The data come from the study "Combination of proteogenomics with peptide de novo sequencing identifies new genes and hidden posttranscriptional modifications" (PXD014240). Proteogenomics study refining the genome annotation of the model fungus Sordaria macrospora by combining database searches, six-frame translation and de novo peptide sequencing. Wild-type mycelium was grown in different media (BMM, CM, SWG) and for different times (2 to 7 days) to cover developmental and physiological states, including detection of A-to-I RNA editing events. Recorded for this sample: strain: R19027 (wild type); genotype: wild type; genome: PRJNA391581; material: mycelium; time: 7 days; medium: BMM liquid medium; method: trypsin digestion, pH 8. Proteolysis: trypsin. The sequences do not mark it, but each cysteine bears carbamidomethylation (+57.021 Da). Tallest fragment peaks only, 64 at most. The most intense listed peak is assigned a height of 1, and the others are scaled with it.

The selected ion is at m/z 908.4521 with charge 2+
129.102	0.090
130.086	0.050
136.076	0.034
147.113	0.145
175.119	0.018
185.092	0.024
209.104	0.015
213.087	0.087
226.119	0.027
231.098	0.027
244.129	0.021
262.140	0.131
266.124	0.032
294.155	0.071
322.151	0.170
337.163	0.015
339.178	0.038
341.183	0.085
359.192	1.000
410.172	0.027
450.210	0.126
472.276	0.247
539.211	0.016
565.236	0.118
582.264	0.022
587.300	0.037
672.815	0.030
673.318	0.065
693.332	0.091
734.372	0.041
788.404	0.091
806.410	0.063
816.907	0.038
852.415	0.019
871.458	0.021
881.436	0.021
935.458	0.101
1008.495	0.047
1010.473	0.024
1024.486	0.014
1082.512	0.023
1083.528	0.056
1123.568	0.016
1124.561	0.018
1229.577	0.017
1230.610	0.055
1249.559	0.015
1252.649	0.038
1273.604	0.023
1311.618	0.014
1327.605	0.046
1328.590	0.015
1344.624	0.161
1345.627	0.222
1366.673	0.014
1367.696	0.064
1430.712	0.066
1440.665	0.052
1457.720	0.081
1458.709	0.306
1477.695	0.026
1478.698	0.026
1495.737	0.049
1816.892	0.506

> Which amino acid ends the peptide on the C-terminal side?
Lysine (K).

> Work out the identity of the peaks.
y1 +K 147.11, y2 +D 262.14, y3 +P 359.19, y4 +I 472.28, y5 +D 587.30, y6 +F 734.37, y7 +F 881.44, y8 +E 1010.47, y9 +I 1123.57, b2 +[Acetyl]-AA 185.09, b3 +H 322.15, b4 +Q 450.21, b5 +D 565.24, b6 +K 693.33, b7 +I 806.41, b8 +E 935.46, b11 +FFD 1344.62, b11(2+) 672.82, y1-18 129.10, y1-17 130.09, y2-18 244.13, y3-18 341.18, b7-18 788.40, b11-17 1327.61, b12-17 1440.67, a3 294.16, internal AH 209.10, internal PD 213.09, internal HQ 266.12, internal AHQ 337.16, internal FFD 410.17, internal EFFD 539.21, b11 isotope 1345.63

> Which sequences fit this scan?
[Acetyl]-AAHQDKIEFFDIPDK
Confidence: 0.99
Alternatives: n/a

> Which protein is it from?
GST N-terminal domain-containing protein (SMACR_00542, A0A8S9A122), residues 2 to 16.

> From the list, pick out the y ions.
y1, y2, y3, y4, y5, y6, y7, y8 and y9.